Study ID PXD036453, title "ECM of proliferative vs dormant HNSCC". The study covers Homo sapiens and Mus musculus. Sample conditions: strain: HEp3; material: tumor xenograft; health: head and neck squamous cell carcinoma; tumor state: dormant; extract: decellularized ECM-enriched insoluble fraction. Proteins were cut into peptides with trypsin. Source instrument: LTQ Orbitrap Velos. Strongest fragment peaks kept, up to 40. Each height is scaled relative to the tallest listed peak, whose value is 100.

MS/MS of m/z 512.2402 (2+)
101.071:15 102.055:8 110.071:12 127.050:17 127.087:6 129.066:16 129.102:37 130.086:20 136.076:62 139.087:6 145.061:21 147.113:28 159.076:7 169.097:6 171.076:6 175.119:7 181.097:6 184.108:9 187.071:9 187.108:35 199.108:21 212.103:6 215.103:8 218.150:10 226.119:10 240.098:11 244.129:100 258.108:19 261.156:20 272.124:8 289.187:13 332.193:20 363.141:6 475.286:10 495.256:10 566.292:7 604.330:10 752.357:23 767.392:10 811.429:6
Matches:
1. (cam)-DVDAAYANK (prob. 0.70)
2. something unlisted (prob. 0.30)
Measured neutral mass: 1022.466 Da
Fragment ions:
m/z 129.102: y1-H2O
m/z 130.086: y1-NH3
m/z 136.076: Imm-Y
m/z 145.061: a1
m/z 147.113: y1
m/z 159.076: DA-CO internal
m/z 187.071: DA internal
m/z 187.108: VD-CO internal
m/z 215.103: VD internal
m/z 244.129: a2
m/z 258.108: DAA internal
m/z 261.156: y2
m/z 272.124: b2
m/z 332.193: y3
m/z 495.256: y4
m/z 566.292: y5
m/z 752.357: y7